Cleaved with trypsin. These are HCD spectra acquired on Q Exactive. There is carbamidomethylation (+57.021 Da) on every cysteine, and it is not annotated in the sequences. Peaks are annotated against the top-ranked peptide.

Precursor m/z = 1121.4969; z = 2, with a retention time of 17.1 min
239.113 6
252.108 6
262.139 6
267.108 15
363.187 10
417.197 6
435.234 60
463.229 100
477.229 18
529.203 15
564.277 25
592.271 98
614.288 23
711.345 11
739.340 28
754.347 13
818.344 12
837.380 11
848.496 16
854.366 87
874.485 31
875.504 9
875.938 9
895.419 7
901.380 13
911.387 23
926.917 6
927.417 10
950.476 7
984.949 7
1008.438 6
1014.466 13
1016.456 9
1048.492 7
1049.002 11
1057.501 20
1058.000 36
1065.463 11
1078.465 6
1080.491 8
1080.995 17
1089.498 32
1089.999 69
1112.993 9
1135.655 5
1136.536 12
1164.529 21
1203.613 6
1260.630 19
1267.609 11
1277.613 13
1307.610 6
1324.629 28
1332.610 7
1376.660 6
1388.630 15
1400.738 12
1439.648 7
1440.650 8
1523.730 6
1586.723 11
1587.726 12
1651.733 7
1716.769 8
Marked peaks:
- int. HE-CO, 239.11
- int. HN, 252.11
- y2, 262.14
- int. HE, 267.11
- y3, 363.19
- a4, 435.23
- b4, 463.23
- y4, 477.23
- int. HEFD, 529.20
- a5, 564.28
- b5, 592.27
- y5, 614.29
- a6, 711.35
- b6, 739.34
- y7-CH4SO, 754.35
- y7, 818.34
- b7, 854.37
- y8-CH4SO, 901.38
- b8, 911.39
- b9, 1008.44
- y9-CH4SO, 1014.47
- b10, 1065.46
- y9, 1078.47
- precursor-CH4SO++, 1089.50
- precursor-CH4SO++ 13C, 1090.00
- precursor-NH3++, 1112.99
- a11, 1136.54
- b11, 1164.53
- y12-CH4SO, 1267.61
- b12, 1277.61
- y13-CH4SO, 1324.63
- y13, 1388.63
- y14-CH4SO, 1439.65
- y14-CH4SO 13C, 1440.65
- y15-CH4SO, 1586.72
- y15-CH4SO 13C, 1587.73
Candidate sequences:
* [-17.0265]-QTIHEFDGPGVIM[+15.9949]GM[+15.9949]HNTDK, 0.99
Molecular formula: C95H144N26O33S2 | Theoretical neutral mass: 2240.9831 Da | Precursor error: -1.7 ppm | Explained intensity: 73% | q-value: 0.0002 | Protein: Isocitrate dehydrogenase [NADP] (Cthe_0285, A3DC45) | Residues: 166-185 | Protein's organism: Acetivibrio thermocellus | Observed mass: 2240.979 Da | Stretches of unproven order: Q1-H4, G14-M15, D19-K20